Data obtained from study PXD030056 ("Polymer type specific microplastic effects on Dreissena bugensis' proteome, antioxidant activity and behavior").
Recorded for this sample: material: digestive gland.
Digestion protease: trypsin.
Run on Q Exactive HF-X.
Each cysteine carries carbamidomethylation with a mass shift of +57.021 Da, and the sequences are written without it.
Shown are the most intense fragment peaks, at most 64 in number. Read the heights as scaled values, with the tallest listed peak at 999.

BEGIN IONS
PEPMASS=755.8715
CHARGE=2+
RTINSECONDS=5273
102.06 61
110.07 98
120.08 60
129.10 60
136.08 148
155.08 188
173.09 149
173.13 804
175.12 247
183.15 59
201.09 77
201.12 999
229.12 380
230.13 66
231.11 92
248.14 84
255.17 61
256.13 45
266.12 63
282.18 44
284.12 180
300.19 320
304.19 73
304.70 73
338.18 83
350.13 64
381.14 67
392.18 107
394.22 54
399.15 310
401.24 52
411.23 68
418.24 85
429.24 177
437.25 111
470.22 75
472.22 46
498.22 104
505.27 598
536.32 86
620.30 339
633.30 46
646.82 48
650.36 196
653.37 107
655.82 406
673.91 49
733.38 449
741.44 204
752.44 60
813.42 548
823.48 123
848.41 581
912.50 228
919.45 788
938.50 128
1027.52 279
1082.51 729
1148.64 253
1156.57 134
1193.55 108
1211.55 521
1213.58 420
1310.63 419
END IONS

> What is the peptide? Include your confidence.
SIVEYADIDSGSVR
Certainty: high, 99%
Close rivals: none

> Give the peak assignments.
102.06 → immonium E
136.08 → immonium Y
173.13 → a2
175.12 → y1
201.12 → b2
229.12 → int VE
282.18 → b3-H2O
300.19 → b3
350.13 → int YAD
392.18 → int VEY
401.24 → a4
418.24 → y4
429.24 → b4
505.27 → y5
620.30 → y6
655.82 → y12++
733.38 → y7
848.41 → y8
919.45 → y9
1082.51 → y10
1193.55 → y11-H2O
1211.55 → y11
1310.63 → y12

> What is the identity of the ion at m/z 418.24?
m/z 418.24 = y4; the last 4 residues (GSVR), charge 1+.

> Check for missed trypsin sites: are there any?
Missed cleavages: none.

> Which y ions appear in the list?
y1, y4, y5, y6, y7, y8, y9, y10, y11 and y12.

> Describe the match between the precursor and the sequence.
The computed m/z is 755.8728; the error is therefore -1.8 ppm.